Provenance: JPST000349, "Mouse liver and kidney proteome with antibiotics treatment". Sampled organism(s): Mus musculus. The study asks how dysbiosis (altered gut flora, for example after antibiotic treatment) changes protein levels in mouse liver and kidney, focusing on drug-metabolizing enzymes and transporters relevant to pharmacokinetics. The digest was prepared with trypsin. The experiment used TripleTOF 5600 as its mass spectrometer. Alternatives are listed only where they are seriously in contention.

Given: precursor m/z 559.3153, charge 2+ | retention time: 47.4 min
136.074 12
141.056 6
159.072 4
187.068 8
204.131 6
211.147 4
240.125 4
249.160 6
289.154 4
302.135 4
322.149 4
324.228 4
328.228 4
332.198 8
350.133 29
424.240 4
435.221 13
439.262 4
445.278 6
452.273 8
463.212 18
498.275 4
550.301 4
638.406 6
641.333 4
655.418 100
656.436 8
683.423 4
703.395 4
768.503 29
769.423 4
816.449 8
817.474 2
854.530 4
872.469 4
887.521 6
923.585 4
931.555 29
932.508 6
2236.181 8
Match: GEYLPLLQGK - high
Modified residues: none
Precursor error: -1.7 ppm
Share of listed intensity explained: 67%
Bonds covered: 6 of 9
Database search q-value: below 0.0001
Species: Mus musculus
Observed mass: 1116.616 Da
Peak annotations:
- 136.074: imm(Y)
- 187.068: b2
- 204.131: y2
- 324.228: int(LPL)
- 332.198: y3
- 350.133: b3
- 435.221: a4
- 445.278: y4
- 463.212: b4
- 550.301: prec-H2O++
- 655.418: y6
- 768.503: y7
- 931.555: y8